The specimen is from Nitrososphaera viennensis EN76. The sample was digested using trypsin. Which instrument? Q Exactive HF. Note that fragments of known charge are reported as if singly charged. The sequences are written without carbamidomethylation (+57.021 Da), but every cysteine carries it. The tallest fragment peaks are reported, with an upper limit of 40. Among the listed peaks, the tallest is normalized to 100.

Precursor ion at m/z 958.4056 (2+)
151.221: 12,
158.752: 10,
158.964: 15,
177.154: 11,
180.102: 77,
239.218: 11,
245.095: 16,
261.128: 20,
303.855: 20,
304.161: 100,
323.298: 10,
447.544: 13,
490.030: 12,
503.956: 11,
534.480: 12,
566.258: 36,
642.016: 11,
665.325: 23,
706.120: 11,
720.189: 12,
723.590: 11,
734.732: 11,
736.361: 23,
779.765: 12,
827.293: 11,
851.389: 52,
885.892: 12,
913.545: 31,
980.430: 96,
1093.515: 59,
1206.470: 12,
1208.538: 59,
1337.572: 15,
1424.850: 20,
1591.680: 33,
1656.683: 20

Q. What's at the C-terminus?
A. The residue is arginine (R).

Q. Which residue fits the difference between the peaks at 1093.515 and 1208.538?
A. The gap is 115.023, which matches aspartate (D), residue mass 115.027.

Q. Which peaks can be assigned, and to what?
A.
304.161  y2
980.430  y8
1208.538  y10
1093.515  y9
851.389  y7
566.258  y4
1591.680  y14-CH4SO
665.325  y5
736.361  y6
261.128  b2
1337.572  y11

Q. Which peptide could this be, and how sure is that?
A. IM(ox)GNM(ox)EDIEDAVFDER [99%]